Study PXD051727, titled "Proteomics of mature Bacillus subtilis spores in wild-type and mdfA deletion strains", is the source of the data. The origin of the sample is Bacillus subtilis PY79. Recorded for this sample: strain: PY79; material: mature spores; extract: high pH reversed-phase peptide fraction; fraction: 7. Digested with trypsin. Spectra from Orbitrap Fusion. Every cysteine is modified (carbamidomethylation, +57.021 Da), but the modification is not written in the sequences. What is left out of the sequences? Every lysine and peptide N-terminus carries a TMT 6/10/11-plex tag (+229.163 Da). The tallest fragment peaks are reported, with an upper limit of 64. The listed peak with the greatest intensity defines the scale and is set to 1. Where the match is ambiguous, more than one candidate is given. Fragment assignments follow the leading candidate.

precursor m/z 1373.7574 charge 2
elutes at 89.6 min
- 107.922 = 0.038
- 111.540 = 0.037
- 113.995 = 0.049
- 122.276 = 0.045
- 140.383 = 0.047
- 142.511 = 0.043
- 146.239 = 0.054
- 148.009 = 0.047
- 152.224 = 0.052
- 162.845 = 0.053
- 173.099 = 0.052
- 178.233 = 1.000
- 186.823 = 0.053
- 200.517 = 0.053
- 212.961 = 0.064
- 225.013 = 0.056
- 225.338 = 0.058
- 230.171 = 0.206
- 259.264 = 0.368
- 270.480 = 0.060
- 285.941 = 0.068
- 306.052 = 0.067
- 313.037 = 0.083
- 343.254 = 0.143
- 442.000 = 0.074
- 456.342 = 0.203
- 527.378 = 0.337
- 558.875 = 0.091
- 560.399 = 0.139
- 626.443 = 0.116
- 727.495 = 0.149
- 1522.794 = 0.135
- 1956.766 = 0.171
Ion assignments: 560.399 [y3 +ALK] | 343.254 [b1 +I] | 456.342 [b2 +L] | 527.378 [b3 +A] | 626.443 [b4 +V] | 727.495 [b5 +T] | 230.171 [cleaved tag]
Potential peptides:
#1 ILAVTACPTGIAHTFM[+15.9949]AADALK | 90%
Modifications: oxidation on M16 | Chemical formula: C117[13C]8H206N28[15N]2O34S2 | Precursor mass error: +1.4 ppm | Explained intensity: 31% | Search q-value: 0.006 | Protein: PTS system fructose-specific EIIABC component (fruA, P71012) | Residues: 172-193 | Protein's organism: Bacillus subtilis | Precursor neutral mass: 2745.500 Da